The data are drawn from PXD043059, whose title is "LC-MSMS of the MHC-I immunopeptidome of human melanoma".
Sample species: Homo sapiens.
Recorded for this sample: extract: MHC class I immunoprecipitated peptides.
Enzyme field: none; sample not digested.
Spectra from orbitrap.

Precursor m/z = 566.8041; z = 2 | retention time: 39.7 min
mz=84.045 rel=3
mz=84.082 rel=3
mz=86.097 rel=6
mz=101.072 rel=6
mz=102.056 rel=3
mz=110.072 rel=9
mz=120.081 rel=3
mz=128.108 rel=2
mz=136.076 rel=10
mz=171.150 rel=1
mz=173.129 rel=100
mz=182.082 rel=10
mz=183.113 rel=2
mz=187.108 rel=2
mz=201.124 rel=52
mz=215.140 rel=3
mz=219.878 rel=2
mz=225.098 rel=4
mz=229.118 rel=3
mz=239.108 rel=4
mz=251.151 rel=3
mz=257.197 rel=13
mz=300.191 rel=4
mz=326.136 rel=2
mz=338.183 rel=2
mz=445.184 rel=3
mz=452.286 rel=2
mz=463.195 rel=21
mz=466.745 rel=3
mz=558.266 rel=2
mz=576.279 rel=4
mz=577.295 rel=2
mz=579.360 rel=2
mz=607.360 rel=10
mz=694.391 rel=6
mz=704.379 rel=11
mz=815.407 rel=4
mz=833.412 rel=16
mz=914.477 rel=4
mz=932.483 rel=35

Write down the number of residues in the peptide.
It contains 10 residues.

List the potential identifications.
TVVEKIHSGY, 99%

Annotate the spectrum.
84.045 imm(E-H2O); 84.082 imm(K-NH3); 86.097 imm(L/I); 102.056 imm(E); 110.072 imm(H); 136.076 imm(Y); 173.129 a2; 182.082 y1; 183.113 b2-H2O; 201.124 b2; 225.098 int(HS); 229.118 int(VE); 251.151 int(IH); 300.191 b3; 326.136 y3; 338.183 int(IHS); 445.184 y4-H2O; 463.195 y4; 466.745 y8++; 558.266 y5-H2O; 576.279 y5; 704.379 y6; 815.407 y7-H2O; 833.412 y7; 914.477 y8-H2O; 932.483 y8

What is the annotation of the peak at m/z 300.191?
At m/z 300.191: b3, corresponding to the first 3 residues (TVV), charge 1+.